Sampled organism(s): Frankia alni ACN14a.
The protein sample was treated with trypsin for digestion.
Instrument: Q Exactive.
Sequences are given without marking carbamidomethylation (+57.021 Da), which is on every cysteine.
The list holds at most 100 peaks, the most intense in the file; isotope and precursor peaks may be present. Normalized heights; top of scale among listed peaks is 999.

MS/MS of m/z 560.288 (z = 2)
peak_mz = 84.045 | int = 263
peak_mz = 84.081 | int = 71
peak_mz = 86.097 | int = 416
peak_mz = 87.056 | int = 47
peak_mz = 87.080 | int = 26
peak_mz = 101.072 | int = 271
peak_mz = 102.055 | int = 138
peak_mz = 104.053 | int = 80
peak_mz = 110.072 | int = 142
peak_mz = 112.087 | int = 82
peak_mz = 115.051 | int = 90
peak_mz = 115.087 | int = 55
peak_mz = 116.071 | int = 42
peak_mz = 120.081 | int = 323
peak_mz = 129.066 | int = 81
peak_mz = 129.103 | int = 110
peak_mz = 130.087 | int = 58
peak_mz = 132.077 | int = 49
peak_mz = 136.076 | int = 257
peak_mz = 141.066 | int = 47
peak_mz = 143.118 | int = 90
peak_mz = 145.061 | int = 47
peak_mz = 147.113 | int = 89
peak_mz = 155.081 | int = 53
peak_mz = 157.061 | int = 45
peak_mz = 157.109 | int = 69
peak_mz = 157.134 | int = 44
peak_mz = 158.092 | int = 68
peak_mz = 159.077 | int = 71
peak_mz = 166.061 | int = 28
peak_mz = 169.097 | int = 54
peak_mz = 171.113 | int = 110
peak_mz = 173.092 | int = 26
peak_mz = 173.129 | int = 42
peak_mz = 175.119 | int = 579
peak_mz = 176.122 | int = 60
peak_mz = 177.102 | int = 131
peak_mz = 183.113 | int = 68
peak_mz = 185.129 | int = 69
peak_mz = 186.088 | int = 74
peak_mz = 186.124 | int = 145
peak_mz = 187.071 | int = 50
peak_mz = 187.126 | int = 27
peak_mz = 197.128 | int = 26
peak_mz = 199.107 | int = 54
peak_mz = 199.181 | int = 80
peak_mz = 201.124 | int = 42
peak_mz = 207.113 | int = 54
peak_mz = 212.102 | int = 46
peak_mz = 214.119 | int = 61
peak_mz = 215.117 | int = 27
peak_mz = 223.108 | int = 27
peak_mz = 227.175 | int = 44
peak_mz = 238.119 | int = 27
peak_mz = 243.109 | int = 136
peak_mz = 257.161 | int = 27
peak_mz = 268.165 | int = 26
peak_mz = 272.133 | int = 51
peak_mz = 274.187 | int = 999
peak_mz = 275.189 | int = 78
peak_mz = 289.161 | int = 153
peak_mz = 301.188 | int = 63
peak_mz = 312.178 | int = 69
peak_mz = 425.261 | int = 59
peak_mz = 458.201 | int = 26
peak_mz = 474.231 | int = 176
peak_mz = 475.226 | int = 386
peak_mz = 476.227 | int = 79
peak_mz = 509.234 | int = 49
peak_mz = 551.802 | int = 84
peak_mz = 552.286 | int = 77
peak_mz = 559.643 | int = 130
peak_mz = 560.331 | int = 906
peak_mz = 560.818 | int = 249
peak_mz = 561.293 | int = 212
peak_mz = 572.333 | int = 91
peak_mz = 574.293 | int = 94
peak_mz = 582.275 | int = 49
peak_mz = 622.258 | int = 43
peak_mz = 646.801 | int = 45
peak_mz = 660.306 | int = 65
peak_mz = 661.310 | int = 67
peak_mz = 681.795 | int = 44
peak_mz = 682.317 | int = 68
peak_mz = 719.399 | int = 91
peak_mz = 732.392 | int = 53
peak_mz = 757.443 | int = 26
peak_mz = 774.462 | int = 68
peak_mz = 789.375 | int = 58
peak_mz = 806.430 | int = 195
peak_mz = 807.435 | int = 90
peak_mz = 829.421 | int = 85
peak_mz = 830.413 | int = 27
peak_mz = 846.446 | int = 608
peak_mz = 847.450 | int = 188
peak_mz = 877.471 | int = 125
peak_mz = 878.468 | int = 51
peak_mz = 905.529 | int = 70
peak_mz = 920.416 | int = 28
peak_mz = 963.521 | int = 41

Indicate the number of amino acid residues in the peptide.
Number of residues: 10.

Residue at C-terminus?
Arginine (R)

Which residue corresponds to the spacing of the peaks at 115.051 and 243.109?
A gap of 128.058 fits glutamine (Q), residue mass 128.059.

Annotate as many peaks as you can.
175.119 → y1
312.178 → y2
425.261 → y3
572.333 → y4
719.399 → y5
806.430 → y6
877.471 → y7
115.051 → b2
243.109 → b3
157.109 → y1-H2O
158.092 → y1-NH3
87.056 → a2
215.117 → a3
84.045 → imm Q-NH3
86.097 → imm L/I
101.072 → imm Q
110.072 → imm H
112.087 → imm R-NH3
120.081 → imm F
176.122 → y1 M+1
807.435 → y6 M+1
878.468 → y7 M+1

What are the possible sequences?
GGQASFFLHR (confidence 0.99)

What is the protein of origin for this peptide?
HTH-type transcriptional regulator (FRAAL1491, Q0RQM7), residues 304 to 313.

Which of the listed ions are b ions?
b2 and b3.

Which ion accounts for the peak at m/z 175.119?
m/z 175.119 is assigned as y1, that is, the last residue (R), charge 1+.